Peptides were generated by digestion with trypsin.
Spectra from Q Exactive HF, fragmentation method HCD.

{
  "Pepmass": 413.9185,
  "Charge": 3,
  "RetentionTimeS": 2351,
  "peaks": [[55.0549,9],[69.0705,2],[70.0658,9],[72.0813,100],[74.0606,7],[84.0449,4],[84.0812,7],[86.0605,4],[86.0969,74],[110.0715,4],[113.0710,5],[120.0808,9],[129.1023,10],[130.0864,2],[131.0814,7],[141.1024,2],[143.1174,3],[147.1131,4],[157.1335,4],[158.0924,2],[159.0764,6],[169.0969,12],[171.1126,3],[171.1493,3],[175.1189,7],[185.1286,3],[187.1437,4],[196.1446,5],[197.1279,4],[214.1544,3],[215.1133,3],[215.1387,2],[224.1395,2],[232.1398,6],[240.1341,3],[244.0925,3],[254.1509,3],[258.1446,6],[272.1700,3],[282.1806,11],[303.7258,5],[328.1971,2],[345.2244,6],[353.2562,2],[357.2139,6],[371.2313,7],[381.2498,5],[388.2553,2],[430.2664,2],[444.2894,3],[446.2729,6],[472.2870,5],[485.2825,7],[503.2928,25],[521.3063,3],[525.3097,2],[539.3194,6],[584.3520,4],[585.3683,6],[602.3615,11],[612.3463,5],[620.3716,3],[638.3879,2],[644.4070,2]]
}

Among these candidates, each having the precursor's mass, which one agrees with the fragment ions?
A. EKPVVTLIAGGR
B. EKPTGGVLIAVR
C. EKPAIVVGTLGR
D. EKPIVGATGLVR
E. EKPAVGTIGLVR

C, sequence EKPAIVVGTLGR. b and y ions matched: 3 for A, 3 for B, 9 for C, 3 for D and 4 for E.

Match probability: 99%
Annotated peaks: V immonium at 72.08 | L/I immonium at 86.10 | y5 at 503.29 | b3-H2O^2+ at 169.10 | PAI internal at 282.18 | y6 at 602.36 | P immonium at 70.07 | K-NH3 immonium at 84.08 | y1 at 175.12 | y5-H2O at 485.28 | T immonium at 74.06 | VGTL internal at 371.23 | GT-CO internal at 131.08 | y2 at 232.14 | b2 at 258.14 | y4 at 446.27 | GT internal at 159.08 | b5 at 539.32 | y3 at 345.22 | VVGT internal at 357.21 | PAIV internal at 381.25 | TL-CO internal at 187.14 | E-H2O immonium at 84.04 | TL-H2O internal at 197.13 | AI-CO internal at 157.13 | y6-H2O at 584.35 | b2-H2O at 240.13 | b5-H2O at 521.31 | b6-H2O at 620.37 | LG-CO internal at 143.12 | LG internal at 171.11 | AI internal at 185.13 | y2-NH3 at 215.11 | TL internal at 215.14 | y1-NH3 at 158.09 | y3-NH3 at 328.20 | b6 at 638.39